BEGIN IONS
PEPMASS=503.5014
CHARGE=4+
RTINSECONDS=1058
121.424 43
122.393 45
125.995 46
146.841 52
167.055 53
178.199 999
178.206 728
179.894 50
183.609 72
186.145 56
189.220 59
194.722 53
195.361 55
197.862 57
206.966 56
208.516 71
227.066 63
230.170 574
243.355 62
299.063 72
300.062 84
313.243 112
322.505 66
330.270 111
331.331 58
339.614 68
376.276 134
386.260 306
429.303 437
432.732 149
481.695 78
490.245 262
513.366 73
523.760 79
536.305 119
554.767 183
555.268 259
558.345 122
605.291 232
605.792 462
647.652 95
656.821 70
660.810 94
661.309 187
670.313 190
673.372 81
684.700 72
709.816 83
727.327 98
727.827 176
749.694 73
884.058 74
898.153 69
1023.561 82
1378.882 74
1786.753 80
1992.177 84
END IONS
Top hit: AK(tmt)EDETEDRGDC(cam)K(tmt) (near certain)
Elemental formula: C75[13C]8H137N21[15N]2O32S
Calculated mass: 2009.9730 Da
Precursor mass error: +1.7 ppm
Precursor neutral mass: 2009.976 Da
Peak assignments:
230.170,whole tag
376.276,y1
429.303,b2
432.732,y5²⁺
490.245,y6²⁺
536.305,y2
554.767,y7²⁺
558.345,b3
605.291,y8²⁺
660.810,y9-H2O²⁺
673.372,b4
727.327,y10²⁺

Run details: Sample source (organism): Mus musculus. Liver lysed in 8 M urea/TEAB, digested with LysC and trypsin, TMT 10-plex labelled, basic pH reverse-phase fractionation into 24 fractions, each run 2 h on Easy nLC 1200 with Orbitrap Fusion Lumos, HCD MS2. Recorded for this sample: run type: fraction series; material: liver; genotype: Hlcs floxed; time: 24 h fasted; tmt mix: eGFP-injected control and iCre-injected Hlcs liver knockout; fraction: 14. Protease for the digest: trypsin. Instrument: Orbitrap Fusion Lumos (fragmentation by HCD).